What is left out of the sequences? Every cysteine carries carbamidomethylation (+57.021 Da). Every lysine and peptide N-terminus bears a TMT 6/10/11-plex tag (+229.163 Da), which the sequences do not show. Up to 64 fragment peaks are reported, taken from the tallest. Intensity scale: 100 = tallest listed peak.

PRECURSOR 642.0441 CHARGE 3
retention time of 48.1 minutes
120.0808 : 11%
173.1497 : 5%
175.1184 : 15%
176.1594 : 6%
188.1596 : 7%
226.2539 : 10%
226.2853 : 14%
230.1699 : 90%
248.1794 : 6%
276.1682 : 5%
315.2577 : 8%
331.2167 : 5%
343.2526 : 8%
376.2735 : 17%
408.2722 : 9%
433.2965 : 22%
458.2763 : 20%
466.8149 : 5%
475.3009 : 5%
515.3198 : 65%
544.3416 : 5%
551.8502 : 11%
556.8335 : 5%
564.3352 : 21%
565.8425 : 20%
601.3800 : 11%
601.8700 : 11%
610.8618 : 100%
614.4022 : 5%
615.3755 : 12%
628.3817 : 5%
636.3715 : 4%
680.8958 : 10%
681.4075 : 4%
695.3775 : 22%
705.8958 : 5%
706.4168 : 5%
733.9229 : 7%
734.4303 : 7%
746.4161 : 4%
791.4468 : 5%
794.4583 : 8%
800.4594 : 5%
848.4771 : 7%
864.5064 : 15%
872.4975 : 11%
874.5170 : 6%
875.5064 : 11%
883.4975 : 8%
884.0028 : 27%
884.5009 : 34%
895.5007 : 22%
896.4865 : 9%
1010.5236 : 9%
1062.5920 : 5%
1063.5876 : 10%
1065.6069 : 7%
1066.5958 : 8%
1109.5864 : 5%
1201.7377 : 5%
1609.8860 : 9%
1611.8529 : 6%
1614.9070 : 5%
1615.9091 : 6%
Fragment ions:
230.17  intact tag
315.26  a1
343.25  b1
376.27  y1
408.27  b3^2
433.30  y2
458.28  b2
515.32  b5^2
556.83  b6-18^2
564.34  y3
565.84  b6^2
615.38  b7^2
636.37  prec-17^3
680.90  b8^2
695.38  y4
733.92  y9^2
734.43  y9^2 iso1
746.42  b9^2
791.45  y10^2
895.50  y6
1010.52  y7
1109.59  y8
Rank 1: IDKVDTVMMGK
ID confidence: 99%
PTMs: only the fixed ones
Chemical formula: C76[13C]12H153N16[15N]3O23S2
Calculated monoisotopic mass: 1923.1142 Da
Share of listed intensity explained: 46%
Organism: Homo sapiens
Observed mass: 1923.110 Da
Order not shown by the fragments: none

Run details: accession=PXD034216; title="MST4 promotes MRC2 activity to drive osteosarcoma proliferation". The biological material was derived from Homo sapiens. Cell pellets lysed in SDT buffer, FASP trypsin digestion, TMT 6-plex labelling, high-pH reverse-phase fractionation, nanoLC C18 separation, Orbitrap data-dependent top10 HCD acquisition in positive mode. Experimental condition: strain: SaOS-2; material: osteosarcoma cells; tmt mix: MST4 overexpression and empty vector control, three replicates each. The enzyme used for digestion was trypsin. Run on Orbitrap Fusion, fragmented with HCD.